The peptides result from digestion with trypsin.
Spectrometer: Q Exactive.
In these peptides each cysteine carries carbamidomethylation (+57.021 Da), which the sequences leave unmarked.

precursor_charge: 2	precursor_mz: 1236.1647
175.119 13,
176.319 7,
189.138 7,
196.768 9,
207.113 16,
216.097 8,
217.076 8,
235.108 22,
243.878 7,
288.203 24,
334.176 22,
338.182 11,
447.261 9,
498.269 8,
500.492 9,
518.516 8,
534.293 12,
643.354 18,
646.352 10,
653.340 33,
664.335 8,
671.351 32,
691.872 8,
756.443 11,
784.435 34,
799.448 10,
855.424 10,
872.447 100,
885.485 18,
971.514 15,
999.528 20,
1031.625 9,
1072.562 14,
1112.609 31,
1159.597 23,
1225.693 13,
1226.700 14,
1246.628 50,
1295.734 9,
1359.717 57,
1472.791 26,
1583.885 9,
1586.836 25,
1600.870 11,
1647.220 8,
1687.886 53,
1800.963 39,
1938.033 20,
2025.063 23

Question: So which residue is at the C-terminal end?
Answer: Arginine, R.

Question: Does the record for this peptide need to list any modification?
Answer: Negative.

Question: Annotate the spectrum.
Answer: [(175.12, "y1 +R"), (288.20, "y2 +L"), (646.35, "y5 +TQE"), (872.45, "y7 +PE"), (971.51, "y8 +V"), (1072.56, "y9 +T"), (1159.60, "y10 +S"), (1246.63, "y11 +S"), (1359.72, "y12 +L"), (1472.79, "y13 +I"), (1586.84, "y14 +N"), (1687.89, "y15 +T"), (1800.96, "y16 +I"), (1938.03, "y17 +H"), (2025.06, "y18 +S"), (235.11, "b2 +SF"), (334.18, "b3 +V"), (447.26, "b4 +I"), (534.29, "b5 +S"), (671.35, "b6 +H"), (784.44, "b7 +I"), (885.49, "b8 +T"), (999.53, "b9 +N"), (1112.61, "b10 +I"), (1225.69, "b11 +L"), (855.42, "y7-NH3"), (653.34, "b6-H2O"), (691.87, "b13-NH3++"), (207.11, "a2"), (643.35, "a6"), (756.44, "a7"), (216.10, "int. TN"), (338.18, "int. ISH"), (1226.70, "b11 M+1")]

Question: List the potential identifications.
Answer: SFVISHITNILSSTVPETQELR
Confidence: 99%

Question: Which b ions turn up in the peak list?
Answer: b2, b3, b4, b5, b6, b7, b8, b9, b10 and b11.